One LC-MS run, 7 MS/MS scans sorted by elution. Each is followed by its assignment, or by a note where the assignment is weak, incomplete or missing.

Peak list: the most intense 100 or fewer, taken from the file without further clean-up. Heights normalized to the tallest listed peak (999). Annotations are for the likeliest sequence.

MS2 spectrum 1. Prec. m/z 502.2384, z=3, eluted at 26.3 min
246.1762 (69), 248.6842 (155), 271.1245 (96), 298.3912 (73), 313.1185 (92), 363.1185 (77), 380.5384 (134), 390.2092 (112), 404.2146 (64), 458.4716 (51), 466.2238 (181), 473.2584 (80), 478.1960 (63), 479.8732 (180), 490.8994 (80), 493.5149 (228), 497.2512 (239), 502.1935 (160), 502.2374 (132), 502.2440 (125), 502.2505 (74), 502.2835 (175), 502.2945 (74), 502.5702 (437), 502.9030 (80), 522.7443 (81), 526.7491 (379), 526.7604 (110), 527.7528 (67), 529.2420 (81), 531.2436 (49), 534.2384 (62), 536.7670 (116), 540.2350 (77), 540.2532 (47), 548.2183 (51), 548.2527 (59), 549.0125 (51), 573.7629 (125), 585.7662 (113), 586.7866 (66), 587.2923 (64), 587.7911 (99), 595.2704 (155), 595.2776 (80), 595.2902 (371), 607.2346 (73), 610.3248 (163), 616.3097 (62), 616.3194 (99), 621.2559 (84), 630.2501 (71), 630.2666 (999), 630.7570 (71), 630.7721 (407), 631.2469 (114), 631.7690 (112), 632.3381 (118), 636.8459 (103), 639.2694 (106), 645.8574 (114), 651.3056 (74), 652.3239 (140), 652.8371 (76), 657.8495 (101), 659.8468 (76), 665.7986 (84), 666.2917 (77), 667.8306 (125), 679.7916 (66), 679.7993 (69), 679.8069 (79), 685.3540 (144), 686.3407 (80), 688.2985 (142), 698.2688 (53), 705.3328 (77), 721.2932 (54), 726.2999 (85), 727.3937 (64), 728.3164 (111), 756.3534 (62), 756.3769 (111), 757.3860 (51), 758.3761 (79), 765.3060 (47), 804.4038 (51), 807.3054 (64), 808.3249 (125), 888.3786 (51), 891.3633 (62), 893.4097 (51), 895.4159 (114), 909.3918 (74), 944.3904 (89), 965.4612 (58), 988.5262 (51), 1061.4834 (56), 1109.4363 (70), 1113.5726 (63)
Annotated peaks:
246.1762	y2
632.3381	y5
390.2092	y6++
965.4612	y8
526.7491	y9++
595.2776	y10++
540.2350	b5
726.2999	b7
630.2666	b11++
679.7993	b12++
686.3407	y12-H2O++
621.2559	b11-H2O++
502.2374	precursor+++
630.7721	b11++ 13C
Possible sequences: {"N(deam)SLHSADFDRDVK": 0.90}
Modified residues: deamidation on N1
Theoretical neutral mass: 1503.6954 Da
Precursor error: -1.3 ppm
Bond coverage: 7 of 12
Taxon: Candidatus Lokiarchaeum
Precursor neutral mass: 1503.693 Da

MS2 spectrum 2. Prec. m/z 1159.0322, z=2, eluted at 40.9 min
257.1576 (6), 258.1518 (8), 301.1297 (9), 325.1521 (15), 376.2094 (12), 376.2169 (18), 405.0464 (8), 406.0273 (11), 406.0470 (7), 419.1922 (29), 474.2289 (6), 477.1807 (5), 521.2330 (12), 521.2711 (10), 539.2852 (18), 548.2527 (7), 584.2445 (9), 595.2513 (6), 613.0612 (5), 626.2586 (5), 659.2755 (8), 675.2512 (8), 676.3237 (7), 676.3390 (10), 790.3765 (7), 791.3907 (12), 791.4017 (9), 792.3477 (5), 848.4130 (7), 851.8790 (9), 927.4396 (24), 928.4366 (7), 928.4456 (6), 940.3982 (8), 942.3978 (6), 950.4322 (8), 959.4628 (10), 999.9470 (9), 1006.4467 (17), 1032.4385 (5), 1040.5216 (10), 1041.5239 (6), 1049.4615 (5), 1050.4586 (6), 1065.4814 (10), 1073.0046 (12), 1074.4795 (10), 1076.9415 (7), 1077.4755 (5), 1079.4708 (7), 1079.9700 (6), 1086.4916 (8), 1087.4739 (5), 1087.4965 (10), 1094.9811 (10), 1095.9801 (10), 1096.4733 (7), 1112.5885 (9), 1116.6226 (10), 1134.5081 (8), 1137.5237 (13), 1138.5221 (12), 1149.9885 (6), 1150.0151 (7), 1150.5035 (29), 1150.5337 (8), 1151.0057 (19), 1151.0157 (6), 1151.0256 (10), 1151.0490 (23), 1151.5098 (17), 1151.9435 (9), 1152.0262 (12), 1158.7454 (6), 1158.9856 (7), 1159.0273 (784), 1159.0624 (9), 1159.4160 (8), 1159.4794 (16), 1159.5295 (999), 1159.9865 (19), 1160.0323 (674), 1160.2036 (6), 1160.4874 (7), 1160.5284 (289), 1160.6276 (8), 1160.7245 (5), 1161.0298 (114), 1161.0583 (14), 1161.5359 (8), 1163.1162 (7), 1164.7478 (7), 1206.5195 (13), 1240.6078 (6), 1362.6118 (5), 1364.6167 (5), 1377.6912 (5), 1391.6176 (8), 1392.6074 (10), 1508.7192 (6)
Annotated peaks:
376.2169	y3
539.2852	y4
676.3390	y5
790.3765	y6
927.4396	y7
1040.5216	y8
1240.6078	y10
1377.6912	y11
1508.7192	y12
1073.0046	y18++
419.1922	b4
940.3982	b9
521.2711	y4-H2O
1077.4755	b19-NH3++
1150.0151	precursor-H2O++
1150.5035	precursor-NH3++
1159.0273	precursor++
928.4366	y7 13C
928.4456	y7 13C
1041.5239	y8 13C
1151.0057	precursor-NH3++ 13C
Possible sequences: {"GDVFTCSVMHEALHNHYTQK": 0.99}
Modified residues: none
Theoretical neutral mass: 2316.0416 Da
Precursor error: +3.6 ppm
Bond coverage: 11 of 19
Precursor neutral mass: 2316.050 Da

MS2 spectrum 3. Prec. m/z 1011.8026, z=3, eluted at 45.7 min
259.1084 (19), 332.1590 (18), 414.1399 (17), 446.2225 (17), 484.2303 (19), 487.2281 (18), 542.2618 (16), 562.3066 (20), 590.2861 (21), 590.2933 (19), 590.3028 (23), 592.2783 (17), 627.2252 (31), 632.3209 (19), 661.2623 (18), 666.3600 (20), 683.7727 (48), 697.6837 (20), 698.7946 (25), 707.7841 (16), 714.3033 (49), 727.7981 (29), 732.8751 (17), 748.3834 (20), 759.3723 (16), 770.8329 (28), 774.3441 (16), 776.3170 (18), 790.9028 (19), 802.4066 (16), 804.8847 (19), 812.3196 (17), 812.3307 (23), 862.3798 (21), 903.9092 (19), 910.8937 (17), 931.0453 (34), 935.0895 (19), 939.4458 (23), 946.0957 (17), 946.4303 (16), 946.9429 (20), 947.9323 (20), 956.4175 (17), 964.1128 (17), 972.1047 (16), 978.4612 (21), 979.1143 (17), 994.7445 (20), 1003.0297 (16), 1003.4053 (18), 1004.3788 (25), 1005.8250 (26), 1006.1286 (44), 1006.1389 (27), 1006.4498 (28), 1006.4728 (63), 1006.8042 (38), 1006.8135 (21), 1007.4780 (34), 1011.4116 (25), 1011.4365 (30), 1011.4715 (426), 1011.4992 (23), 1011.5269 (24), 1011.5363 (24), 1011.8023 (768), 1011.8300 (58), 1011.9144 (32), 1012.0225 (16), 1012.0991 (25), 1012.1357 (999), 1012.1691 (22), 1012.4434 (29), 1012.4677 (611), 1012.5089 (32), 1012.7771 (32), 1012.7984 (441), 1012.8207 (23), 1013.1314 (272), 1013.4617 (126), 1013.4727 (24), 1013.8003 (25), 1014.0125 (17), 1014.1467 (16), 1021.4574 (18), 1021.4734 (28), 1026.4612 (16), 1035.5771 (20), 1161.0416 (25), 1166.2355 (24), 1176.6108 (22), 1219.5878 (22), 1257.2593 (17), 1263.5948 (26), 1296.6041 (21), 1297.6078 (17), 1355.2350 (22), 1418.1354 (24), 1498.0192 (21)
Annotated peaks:
790.9028	y14++
1296.6041	y23++
714.3033	b7
1011.4715	precursor+++
Possible sequences: {"TPQNSADC(cam)TYNLSSTLTLTSTQYNSHK picked at isotope +1": 0.30, "TPQNSADC(cam)TYN(deam)LSSTLTLTSTQYNSHK": 0.05, "anything else": 0.65}
Precursor neutral mass: 3032.386 Da (M+1 peak)

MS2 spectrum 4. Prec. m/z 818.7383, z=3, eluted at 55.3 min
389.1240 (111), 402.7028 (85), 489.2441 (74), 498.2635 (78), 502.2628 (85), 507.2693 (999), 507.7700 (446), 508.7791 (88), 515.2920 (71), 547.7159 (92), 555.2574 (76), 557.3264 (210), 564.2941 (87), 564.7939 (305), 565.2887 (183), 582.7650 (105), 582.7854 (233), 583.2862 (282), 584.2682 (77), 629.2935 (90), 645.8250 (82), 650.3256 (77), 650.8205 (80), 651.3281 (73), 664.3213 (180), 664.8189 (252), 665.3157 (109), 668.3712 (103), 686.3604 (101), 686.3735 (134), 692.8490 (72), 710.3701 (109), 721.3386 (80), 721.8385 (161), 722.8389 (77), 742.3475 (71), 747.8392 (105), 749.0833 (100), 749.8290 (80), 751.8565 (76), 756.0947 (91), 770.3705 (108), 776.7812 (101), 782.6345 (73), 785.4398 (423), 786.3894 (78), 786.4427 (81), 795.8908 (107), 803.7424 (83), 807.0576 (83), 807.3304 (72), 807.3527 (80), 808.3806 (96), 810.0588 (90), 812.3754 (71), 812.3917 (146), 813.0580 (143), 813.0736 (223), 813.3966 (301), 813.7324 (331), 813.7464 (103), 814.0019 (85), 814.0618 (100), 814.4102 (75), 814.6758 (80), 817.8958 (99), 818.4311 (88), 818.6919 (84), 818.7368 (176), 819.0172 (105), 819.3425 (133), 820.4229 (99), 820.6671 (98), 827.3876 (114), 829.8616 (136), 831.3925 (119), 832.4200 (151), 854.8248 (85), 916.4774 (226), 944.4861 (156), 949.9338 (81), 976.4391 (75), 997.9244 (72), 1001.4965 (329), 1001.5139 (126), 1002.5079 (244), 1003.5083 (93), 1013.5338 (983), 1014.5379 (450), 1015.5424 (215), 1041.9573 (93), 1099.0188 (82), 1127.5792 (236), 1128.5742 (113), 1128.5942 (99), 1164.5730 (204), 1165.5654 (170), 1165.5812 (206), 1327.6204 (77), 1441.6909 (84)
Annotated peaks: -
Possible sequences: unknown
Precursor neutral mass: 2453.193 Da

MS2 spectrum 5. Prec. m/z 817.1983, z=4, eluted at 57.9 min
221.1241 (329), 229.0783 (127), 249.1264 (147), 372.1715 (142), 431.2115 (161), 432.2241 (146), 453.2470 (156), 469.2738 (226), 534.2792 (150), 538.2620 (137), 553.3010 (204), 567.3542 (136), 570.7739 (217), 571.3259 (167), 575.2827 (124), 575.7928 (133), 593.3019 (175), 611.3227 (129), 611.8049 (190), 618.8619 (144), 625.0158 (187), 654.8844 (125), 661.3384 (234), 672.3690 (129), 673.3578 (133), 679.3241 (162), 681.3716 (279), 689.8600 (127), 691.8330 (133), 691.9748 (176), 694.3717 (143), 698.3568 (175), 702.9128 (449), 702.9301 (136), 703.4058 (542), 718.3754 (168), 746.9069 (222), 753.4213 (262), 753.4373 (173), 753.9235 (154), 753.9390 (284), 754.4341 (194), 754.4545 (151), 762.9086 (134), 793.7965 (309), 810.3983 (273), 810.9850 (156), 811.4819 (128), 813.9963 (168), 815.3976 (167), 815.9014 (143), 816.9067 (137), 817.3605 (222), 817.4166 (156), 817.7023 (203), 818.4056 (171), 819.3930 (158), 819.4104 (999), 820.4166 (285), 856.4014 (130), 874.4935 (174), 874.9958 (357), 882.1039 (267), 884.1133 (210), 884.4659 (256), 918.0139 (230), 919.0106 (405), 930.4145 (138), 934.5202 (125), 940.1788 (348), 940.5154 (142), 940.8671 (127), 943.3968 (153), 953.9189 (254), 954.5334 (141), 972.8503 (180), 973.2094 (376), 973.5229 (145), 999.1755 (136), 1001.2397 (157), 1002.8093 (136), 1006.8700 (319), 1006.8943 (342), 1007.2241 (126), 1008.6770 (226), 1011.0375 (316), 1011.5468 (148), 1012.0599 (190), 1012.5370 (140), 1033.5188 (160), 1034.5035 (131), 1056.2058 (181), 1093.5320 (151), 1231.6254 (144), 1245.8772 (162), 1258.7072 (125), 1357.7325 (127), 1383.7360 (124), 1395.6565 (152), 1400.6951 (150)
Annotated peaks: -
Possible sequences: no confident match
Precursor neutral mass: 3264.764 Da

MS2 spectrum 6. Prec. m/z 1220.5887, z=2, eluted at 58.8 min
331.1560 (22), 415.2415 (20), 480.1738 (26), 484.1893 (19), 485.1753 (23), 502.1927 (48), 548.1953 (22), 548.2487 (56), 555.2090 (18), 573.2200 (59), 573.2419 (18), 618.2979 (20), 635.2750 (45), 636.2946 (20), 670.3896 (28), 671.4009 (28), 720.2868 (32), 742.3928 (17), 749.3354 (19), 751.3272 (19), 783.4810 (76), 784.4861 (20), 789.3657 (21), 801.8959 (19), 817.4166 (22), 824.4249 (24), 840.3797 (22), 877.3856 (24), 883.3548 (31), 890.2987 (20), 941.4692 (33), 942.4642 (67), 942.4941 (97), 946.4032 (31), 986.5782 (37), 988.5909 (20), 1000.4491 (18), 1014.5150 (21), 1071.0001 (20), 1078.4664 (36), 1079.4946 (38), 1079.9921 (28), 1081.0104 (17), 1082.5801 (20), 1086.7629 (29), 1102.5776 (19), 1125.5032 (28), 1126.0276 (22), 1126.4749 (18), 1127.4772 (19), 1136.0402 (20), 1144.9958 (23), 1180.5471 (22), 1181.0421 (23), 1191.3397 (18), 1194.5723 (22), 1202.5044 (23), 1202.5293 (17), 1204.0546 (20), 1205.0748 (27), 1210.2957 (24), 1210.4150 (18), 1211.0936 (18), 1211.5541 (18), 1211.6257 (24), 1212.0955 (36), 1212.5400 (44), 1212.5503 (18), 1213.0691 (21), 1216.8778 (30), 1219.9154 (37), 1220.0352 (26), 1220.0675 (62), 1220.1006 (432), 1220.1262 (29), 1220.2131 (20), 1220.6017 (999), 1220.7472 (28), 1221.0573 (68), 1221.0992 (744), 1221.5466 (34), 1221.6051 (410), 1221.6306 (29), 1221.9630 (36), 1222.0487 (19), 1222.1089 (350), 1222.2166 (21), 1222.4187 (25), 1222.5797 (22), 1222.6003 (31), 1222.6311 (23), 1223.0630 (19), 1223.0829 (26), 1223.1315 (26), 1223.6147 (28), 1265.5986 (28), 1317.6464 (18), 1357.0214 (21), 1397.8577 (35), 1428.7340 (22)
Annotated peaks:
548.2487	y5
635.2750	y6
749.3354	y7
670.3896	b7
783.4810	b8
1126.0276	y22-H2O++
1082.5801	b11-H2O
1211.0936	precursor-H2O++
1220.1006	precursor++
784.4861	b8 13C
1220.6017	precursor++ 13C
1221.0992	precursor++ 13C2
1221.6051	precursor++ 13C3
Possible sequences: {"IGIPFAAITTDSGMTTLNSPC(cam)SGK picked at isotope +1": 0.25, "IGIPFAAITTDSGMTTLN(deam)SPC(cam)SGK": 0.05, "anything else": 0.70}
Precursor neutral mass: 2439.163 Da (M+1 peak)

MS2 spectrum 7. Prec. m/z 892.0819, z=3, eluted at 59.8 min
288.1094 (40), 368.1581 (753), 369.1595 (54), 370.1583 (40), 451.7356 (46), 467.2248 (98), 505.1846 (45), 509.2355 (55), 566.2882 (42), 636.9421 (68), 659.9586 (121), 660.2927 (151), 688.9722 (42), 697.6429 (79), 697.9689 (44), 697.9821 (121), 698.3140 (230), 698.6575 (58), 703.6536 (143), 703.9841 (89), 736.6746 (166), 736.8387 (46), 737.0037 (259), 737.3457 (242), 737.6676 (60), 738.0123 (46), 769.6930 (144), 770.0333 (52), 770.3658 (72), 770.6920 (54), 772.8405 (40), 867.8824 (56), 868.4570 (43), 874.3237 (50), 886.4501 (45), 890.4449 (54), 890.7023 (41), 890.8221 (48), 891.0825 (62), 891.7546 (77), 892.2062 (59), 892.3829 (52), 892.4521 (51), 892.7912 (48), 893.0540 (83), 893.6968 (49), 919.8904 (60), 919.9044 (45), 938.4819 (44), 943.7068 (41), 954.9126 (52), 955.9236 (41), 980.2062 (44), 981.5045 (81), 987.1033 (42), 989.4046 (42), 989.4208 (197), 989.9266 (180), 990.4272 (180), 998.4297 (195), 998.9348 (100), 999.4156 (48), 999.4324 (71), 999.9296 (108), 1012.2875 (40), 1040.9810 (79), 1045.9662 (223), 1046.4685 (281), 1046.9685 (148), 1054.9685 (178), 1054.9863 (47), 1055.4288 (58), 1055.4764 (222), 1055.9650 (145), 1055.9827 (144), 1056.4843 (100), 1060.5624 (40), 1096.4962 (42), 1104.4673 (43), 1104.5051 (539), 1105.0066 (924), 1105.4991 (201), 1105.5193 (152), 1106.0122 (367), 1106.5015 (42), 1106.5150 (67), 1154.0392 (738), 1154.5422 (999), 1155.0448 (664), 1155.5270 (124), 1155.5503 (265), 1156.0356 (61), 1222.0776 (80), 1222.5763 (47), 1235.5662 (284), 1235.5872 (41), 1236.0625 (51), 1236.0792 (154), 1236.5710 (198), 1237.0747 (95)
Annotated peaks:
368.1581	y2
467.2248	y3
566.2882	y4
954.9126	b18++
998.4297	b19++
1054.9685	b20++
1104.5051	b21++
1154.0392	b22++
1235.5662	b23++
989.4208	b19-H2O++
1045.9662	b20-H2O++
369.1595	y2 13C
989.9266	b19-H2O++ 13C
990.4272	b19-H2O++ 13C2
998.9348	b19++ 13C
999.4324	b19++ 13C2
999.9296	b19++ 13C3
1046.4685	b20-H2O++ 13C
1046.9685	b20-H2O++ 13C2
1055.4764	b20++ 13C
1055.9827	b20++ 13C2
1056.4843	b20++ 13C3
1105.0066	b21++ 13C
1105.4991	b21++ 13C2
1154.5422	b22++ 13C
1155.0448	b22++ 13C2
1155.5503	b22++ 13C3
1236.0625	b23++ 13C
Possible sequences: {"MYFLTAHHC(cam)GMGTASTAASIVVYW": 0.85, "anything else": 0.15}
Modified residues: carbamidomethylation on C9
Theoretical neutral mass: 2673.2178 Da
Precursor error: +2.3 ppm
Bond coverage: 6 of 23
Taxon: Achromobacter lyticus
Precursor neutral mass: 2673.224 Da

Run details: Organism of origin: Candidatus Lokiarchaeum ossiferum. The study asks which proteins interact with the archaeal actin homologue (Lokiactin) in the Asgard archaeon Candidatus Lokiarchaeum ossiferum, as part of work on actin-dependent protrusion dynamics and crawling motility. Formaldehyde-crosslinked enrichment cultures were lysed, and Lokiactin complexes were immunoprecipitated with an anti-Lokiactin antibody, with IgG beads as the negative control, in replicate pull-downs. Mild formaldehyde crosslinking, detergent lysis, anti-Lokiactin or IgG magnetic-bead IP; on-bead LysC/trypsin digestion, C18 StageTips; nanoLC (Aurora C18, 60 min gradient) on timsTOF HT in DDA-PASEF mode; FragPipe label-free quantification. The proteins were cleaved with trypsin. The peptides were measured on timsTOF HT.